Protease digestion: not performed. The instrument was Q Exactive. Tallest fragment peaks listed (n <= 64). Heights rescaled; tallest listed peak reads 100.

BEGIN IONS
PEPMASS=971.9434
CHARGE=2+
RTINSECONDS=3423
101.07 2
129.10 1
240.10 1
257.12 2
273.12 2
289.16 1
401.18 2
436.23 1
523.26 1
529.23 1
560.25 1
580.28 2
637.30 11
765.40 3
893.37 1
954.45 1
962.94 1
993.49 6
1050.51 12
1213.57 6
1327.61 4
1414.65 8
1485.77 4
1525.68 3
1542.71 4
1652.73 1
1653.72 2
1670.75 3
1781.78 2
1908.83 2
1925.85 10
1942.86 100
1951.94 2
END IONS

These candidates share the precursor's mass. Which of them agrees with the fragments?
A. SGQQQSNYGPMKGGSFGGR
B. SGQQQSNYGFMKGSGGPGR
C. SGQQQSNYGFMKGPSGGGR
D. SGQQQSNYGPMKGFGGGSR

Best fit: A
b and y ions matched to peaks: 17 for A, 11 for B, 12 for C and 14 for D.

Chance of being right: 99%
Explained peaks:
| m/z | ion |
|---|---|
| 1050.51 | y11 |
| 637.30 | y7 |
| 1414.65 | y14 |
| 993.49 | y10 |
| 1213.57 | y12 |
| 1542.71 | y15 |
| 1327.61 | y13 |
| 1525.68 | y15-17 |
| 1670.75 | y16 |
| 765.40 | y8 |
| 1653.72 | y16-17 |
| 401.18 | b4 |
| 273.12 | b3 |
| 580.28 | y6 |
| 101.07 | imm Q |
| 1781.78 | y17-17 |
| 893.37 | b8 |
| 962.94 | prec-18^2+ |
| 289.16 | y3 |
| 529.23 | b5 |
| 523.26 | y5 |
| 436.23 | y4 |